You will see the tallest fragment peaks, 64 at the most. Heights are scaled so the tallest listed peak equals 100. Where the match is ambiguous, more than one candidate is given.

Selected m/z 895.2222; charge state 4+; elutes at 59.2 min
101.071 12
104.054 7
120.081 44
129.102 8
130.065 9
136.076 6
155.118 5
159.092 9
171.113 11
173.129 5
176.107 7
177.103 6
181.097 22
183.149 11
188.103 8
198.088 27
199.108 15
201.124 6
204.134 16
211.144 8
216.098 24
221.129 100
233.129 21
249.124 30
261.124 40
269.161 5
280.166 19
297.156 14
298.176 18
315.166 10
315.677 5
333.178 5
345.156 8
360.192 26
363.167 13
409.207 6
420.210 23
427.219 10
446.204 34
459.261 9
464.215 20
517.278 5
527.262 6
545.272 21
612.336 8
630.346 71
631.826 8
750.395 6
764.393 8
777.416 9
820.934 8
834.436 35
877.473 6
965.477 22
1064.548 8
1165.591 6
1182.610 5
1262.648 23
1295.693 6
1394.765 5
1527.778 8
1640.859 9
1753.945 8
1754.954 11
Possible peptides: {"TFNTVPYVVGLNKHEFGWILPTVMGFPLSEGK": "90%"}
Mods: none; Formula: C170H253N39O44S; Cleavages seen: 13 of 31; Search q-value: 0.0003
Fragment assignments: immonium M 104.054 | immonium F 120.081 | y1-H2O 129.102 | immonium Y 136.076 | immonium W 159.092 | int. GL 171.113 | int. TV-CO 173.129 | int. PT-H2O 181.097 | int. LP-CO 183.149 | int. NT-CO 188.103 | int. NT-H2O 198.088 | int. PT 199.108 | int. TV 201.124 | y2 204.134 | int. LP 211.144 | int. NT 216.098 | a2 221.129 | int. PY-CO 233.129 | b2 249.124 | int. PY 261.124 | int. TVP-H2O 280.166 | int. TVP 298.176 | y3-H2O 315.166 | y6 2+ 315.677 | y3 333.178 | b3-H2O 345.156 | int. VPY 360.192 | b3 363.167 | y8-NH3 2+ 409.207 | y4 420.210 | int. PLSE 427.219 | b4-H2O 446.204 | int. VPYV 459.261 | b4 464.215 | b5-H2O 545.272 | y6-H2O 612.336 | y6 630.346 | y12 2+ 631.826 | y7 777.416 | y8 834.436 | y9 965.477 | y10 1064.548 | y11 1165.591 | y12 1262.648

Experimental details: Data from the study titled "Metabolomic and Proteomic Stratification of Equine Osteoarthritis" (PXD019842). Organism(s): Equus caballus. Recorded for this sample: material: synovial fluid; extract: native (no depletion). Peptides were generated by digestion with trypsin. MS instrument: Q Exactive.